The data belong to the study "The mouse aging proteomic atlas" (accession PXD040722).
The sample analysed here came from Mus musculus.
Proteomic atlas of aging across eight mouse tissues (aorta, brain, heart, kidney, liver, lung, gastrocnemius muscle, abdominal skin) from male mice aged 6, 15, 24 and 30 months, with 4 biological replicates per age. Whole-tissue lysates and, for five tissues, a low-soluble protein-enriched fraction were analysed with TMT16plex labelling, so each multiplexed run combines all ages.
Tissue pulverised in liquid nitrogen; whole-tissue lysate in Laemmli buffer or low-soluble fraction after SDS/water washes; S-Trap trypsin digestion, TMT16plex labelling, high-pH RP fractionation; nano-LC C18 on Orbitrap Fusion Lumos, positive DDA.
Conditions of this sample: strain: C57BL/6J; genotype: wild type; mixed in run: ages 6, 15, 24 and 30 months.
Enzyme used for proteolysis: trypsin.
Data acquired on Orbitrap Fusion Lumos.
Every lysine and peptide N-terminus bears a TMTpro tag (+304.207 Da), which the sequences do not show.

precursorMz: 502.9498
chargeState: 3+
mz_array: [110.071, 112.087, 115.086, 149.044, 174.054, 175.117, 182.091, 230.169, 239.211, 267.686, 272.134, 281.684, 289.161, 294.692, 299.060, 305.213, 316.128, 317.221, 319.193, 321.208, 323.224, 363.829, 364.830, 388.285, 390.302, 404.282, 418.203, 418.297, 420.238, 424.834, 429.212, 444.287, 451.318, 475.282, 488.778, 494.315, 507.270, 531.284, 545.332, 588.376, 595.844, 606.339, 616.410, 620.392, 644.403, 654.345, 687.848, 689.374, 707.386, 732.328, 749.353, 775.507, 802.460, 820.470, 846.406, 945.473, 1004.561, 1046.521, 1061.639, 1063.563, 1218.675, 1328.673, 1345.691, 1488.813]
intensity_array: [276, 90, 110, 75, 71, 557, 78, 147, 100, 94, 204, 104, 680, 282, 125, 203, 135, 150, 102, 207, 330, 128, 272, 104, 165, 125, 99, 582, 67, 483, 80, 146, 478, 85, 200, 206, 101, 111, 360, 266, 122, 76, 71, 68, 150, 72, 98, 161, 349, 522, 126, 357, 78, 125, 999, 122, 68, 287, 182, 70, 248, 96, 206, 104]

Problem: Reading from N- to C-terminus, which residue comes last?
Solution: Arginine (R).

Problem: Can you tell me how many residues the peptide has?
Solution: 9 residues long.

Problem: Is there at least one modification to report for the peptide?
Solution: Yes. To report: dioxidation on W5.

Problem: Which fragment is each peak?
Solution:
175.117 → y1+ +R
289.161 → y2+ +N
418.203 → y3+ +E
531.284 → y4+ +L
749.353 → y5+ +W[Dioxidation]
846.406 → y6+ +P
945.473 → y7+ +V
1046.521 → y8+ +T
281.684 → b2++ +RT
488.778 → b5++ +VPW[Dioxidation]
1218.675 → b7+ +LE
272.134 → y2-NH3+
732.328 → y5-NH3+
644.403 → b3-NH3+
429.212 → internal PW[Dioxidation]L
112.087 → imm. R-NH3
305.213 → whole tag

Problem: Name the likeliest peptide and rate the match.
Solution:
1. RTVPW[Dioxidation]LENR (fairly high)

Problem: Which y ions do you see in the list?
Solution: y1, y2, y3, y4, y5, y6, y7 and y8.

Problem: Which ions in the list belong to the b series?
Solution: b2, b5 and b7.

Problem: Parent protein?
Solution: Alpha-actinin-3 (Actn3, O88990), residues 305 to 313.